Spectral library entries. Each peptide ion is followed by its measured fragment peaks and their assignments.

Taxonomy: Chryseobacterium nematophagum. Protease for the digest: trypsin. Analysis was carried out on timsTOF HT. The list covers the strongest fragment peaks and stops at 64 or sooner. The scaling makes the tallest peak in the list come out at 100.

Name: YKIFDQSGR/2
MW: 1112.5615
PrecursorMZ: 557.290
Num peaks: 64
207.113 3
241.153 3
248.150 3
270.178 4
292.163 9 b2
354.216 3
376.185 3 int IFD
383.661 3
387.244 3 b3-H2O
396.268 3
405.249 15 b3
416.161 3
421.242 3
430.215 3
435.719 3
447.231 12 y4
447.713 3
468.160 3
472.235 4
474.212 5
475.760 14 y8^2+
480.295 4
480.748 3
480.757 3
492.219 4
499.741 3
505.291 3
510.217 3
511.677 3
514.222 3
524.323 3
535.283 3
543.248 3
548.281 3 prec-H2O^2+
549.282 3
562.258 24 y5
563.976 4
599.373 4
646.810 4
651.648 5
671.377 5
691.312 3 y6-H2O
695.275 3
699.332 3
707.306 3
707.325 9
709.307 5
709.325 82 y6
710.350 3
710.387 5
720.322 3
782.306 3
799.422 3
801.399 4
822.412 100 y7
823.399 6
832.398 4
854.389 10
859.480 5
902.478 4
950.507 5 y8
950.514 13
1009.429 3
1113.574 24 prec
Probability correct: 0.99

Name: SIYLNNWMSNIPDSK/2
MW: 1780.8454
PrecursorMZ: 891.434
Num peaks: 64
234.145 3 y2
349.171 2 y3
364.186 11 b3
391.203 3
415.179 2
428.215 5 y4-H2O
446.226 100 y4
449.280 3
460.215 2
477.273 8 b4
500.263 2
505.241 3 int YLNN
559.308 13 y5
574.284 3 b5-NH3
591.313 4 b5
629.273 2
653.298 3 y11^2+
660.338 2
663.316 4
673.352 11 y6
688.332 9 b6-NH3
691.321 4
700.303 2
701.326 2 y12-NH3^2+
705.355 7 b6
742.372 3 y7-H2O
746.329 4
760.386 18 y7
782.858 8 y13-NH3^2+
805.342 2
829.386 2
846.417 3
860.371 6
873.410 12 y8-H2O
873.430 3 b7-H2O
1005.451 4 b8-NH3
1022.471 3 b8
1023.439 2
1077.501 12 y9
1119.496 5
1136.518 6
1188.505 3
1191.546 15 y10
1206.518 2 b10-NH3
1223.550 3 b10
1290.564 2
1302.571 3
1305.589 20 y11
1318.624 5 b11-H2O
1319.612 3 b11-NH3
1336.644 10 b11
1417.661 3
1418.667 3
1418.677 6 y12
1518.681 3
1521.784 2
1547.688 3
1563.708 4
1581.734 22 y13
1693.811 2
1762.807 3
1762.833 17
1779.909 2
1781.789 4
Probability correct: 0.99

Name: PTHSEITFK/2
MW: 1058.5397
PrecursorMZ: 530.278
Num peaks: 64
294.180 3 y2
327.157 2
333.186 15
376.216 3
395.233 3 y3
413.196 3
413.208 2
425.206 2
431.194 4
448.215 27 b8-H2O^2+
467.221 2
472.741 2 y8-H2O^2+
499.258 4
508.317 3 y4
521.270 8 prec-H2O^2+
521.750 4
549.261 4
552.248 5 b5
559.285 4
568.267 3
568.279 2
572.228 2
576.312 27
599.371 2
600.297 2
618.351 3
630.330 4
635.277 3
637.354 3 y5
641.291 2
645.336 3
651.314 3
659.286 3
661.303 2
665.322 4 b6
669.329 2
671.346 3
696.322 3
717.334 3
724.389 25 y6
727.342 5
736.339 21
736.354 5
739.350 3
748.367 10 b7-H2O
766.373 6 b7
771.339 2
844.438 2
849.424 15
861.446 26 y7
861.466 5
862.416 6
895.429 3 b8-H2O
928.457 6
930.389 2
945.498 2
954.475 4
962.490 9
962.495 3 y8
962.507 12
963.464 6
970.483 4
1042.532 11
1059.528 100
Probability correct: 0.99

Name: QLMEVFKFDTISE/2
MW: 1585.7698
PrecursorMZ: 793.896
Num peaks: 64
348.176 5 y3
373.190 5 b3
429.216 6
484.226 11 b4-H2O
485.216 7
502.234 11 b4
535.296 4
573.302 5 a5
583.295 7 b5-H2O
583.311 5
584.278 8 b5-NH3
584.331 4
601.298 14 b5
602.313 5
605.319 8
676.380 7
692.369 5
696.334 7
711.317 11 y6
711.335 7
720.364 7 b12^2+
721.712 6
748.379 10 b6
752.402 5
754.387 7
766.376 10
770.374 7
776.886 4
782.408 10
822.407 10
830.407 5
839.414 15 y7
839.429 19
851.468 5
873.432 6
882.427 6
934.430 4
935.437 5
935.972 7
968.475 9 y8-H2O
986.490 23 y8
987.478 9
1023.505 7
1023.540 6 b8
1074.504 5
1085.553 20 y9
1110.558 7
1120.576 5
1136.524 7
1173.618 8
1214.594 11 y10
1222.577 10 b10-NH3
1287.717 7
1288.681 8
1293.643 10
1306.684 7
1334.693 8 b11-H2O
1345.635 22 y11
1369.698 4
1469.786 5
1561.760 5
1567.814 5
1568.768 100
1585.782 36
Probability correct: 0.99